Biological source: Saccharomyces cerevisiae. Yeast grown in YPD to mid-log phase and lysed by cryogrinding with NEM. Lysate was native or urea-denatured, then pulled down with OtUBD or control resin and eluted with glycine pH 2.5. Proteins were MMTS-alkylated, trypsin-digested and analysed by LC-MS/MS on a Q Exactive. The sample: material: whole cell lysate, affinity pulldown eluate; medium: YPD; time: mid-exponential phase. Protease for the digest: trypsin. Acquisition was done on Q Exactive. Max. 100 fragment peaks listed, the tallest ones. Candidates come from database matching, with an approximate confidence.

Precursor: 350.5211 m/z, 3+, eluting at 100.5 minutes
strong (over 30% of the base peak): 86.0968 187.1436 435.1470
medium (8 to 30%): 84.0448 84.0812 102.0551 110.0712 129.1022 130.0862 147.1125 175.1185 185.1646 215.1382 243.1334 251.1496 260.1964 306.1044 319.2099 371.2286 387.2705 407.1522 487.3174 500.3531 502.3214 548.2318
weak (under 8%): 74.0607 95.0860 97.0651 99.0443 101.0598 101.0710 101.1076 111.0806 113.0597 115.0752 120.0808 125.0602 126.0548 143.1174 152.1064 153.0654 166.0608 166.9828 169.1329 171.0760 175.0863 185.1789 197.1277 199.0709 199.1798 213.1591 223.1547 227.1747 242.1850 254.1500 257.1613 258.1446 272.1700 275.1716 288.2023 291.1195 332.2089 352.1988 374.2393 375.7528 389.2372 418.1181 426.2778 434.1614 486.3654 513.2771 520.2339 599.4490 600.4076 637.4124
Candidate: RC(+45.99)EILELK, probability 0.99
Molecular formula: C44H80N12O13S2; Error: +0.5 ppm; Explained intensity: 64%; Backbone bonds with an ion: 6 of 7; Organism: Saccharomyces cerevisiae; Observed mass: 1048.541 Da; Order taken from the database: R1-C2
What each peak is: 74.0607 [y1++] | 84.0448 [Imm-E-H2O] | 84.0812 [Imm-K-NH3] | 86.0968 [Imm-L/I] | 101.1076 [Imm-K] | 102.0551 [Imm-E] | 129.1022 [y1-H2O+] | 130.0862 [y1-NH3+] | 147.1125 [y1+] | 199.1798 [int. IL-CO] | 215.1382 [int. EI-CO] | 227.1747 [int. IL] | 242.1850 [y2-H2O+] | 243.1334 [int. EI] | 260.1964 [y2+] | 306.1044 [b2+] | 371.2286 [y3-H2O+] | 389.2372 [y3+] | 407.1522 [a3+] | 418.1181 [b3-NH3+] | 435.1470 [b3+] | 502.3214 [y4+] | 520.2339 [a4+] | 548.2318 [b4+]